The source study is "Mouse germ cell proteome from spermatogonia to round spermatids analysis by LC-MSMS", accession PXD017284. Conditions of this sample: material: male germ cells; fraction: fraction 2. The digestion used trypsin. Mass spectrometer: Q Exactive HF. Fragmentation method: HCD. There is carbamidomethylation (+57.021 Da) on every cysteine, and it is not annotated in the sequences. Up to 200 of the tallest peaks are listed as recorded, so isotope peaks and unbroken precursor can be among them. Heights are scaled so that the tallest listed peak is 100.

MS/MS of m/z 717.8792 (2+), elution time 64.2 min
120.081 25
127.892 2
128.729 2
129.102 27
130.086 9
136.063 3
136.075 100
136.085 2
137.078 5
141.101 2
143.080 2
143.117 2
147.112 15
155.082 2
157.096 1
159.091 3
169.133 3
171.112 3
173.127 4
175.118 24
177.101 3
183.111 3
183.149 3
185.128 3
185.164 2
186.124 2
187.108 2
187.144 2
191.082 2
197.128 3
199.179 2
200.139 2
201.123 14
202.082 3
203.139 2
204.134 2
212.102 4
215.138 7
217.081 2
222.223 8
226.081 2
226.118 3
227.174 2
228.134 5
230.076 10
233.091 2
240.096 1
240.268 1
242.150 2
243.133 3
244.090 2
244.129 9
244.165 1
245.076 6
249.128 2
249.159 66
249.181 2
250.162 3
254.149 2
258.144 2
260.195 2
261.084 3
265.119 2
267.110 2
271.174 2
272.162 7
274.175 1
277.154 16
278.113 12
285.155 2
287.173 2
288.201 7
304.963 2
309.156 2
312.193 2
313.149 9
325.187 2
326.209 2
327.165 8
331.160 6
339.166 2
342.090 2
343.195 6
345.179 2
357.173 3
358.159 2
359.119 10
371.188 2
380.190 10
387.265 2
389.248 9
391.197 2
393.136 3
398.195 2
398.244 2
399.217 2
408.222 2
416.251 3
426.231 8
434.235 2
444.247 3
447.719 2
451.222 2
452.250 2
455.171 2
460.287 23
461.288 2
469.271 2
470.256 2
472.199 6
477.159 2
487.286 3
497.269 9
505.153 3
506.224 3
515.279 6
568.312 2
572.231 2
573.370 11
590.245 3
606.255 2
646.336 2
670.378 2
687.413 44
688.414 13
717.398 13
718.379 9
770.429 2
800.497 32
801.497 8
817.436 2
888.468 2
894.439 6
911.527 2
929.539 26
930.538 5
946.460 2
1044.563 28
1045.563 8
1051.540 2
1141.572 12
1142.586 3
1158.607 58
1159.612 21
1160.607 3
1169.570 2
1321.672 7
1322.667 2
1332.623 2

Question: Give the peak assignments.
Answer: 175.118 y1 +R; 288.201 y2 +L; 389.248 y3 +T; 460.287 y4 +A; 573.370 y5 +I; 687.413 y6 +N; 800.497 y7 +I; 929.539 y8 +E; 1044.563 y9 +D; 1158.607 y10 +N; 1321.672 y11 +Y; 277.154 b2 +LY; 391.197 b3 +N; 506.224 b4 +D; 271.174 y2-NH3; 911.527 y8-H2O; 1141.572 y10-NH3; 249.159 a2; 185.128 int(IA); 187.144 int(TL-CO); 197.128 int(TL-H2O); 200.139 int(IN-CO); 202.082 int(ND-CO); 215.138 int(TL); 217.081 int(DE-CO); 228.134 int(IN); 230.076 int(ND); 243.133 int(EI); 245.076 int(DE); 278.113 int(YN); 339.166 int(EIN-H2O); 357.173 int(EIN); 358.159 int(DEI); 359.119 int(NDE); 393.136 int(YND); 470.256 int(EINI); 472.199 int(NDEI); 136.075 imm(Y); 137.078 imm(Y) isotope; 250.162 a2 isotope; 461.288 y4 isotope; 688.414 y6 isotope; 801.497 y7 isotope; 930.538 y8 isotope; 1045.563 y9 isotope; 1142.586 y10-NH3 isotope; 1159.612 y10 isotope; 1160.607 y10 2nd isotope; 1322.667 y11 isotope

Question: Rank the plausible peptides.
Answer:
* LYNDEINIATLR (99%)